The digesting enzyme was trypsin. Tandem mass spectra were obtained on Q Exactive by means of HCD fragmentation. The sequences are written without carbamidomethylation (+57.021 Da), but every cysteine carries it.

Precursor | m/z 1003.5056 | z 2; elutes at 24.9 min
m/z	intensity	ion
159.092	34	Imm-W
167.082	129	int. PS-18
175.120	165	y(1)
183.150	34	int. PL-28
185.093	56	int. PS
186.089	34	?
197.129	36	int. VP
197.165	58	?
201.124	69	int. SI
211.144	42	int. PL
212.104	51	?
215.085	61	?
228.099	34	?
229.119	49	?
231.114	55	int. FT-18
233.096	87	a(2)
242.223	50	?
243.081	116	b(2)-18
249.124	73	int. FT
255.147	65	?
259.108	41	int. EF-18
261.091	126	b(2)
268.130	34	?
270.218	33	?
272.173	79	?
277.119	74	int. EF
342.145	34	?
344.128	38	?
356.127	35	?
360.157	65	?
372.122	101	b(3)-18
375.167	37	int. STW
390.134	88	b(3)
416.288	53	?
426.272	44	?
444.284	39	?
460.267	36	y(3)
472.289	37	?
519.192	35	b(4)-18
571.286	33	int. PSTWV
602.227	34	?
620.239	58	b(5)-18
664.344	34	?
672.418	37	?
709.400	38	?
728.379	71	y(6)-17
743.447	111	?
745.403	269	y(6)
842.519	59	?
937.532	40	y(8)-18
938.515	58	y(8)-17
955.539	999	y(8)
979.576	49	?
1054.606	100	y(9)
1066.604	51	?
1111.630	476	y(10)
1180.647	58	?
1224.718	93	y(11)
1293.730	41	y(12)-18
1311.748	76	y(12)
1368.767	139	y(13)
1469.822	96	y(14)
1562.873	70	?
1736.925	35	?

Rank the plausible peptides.
* EMEFTGSIGVPLPSTWVR, 99%

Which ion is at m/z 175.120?
The m/z 175.120 peak is y(1), meaning the last residue (R), charge 1+.

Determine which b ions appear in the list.
b2 and b3.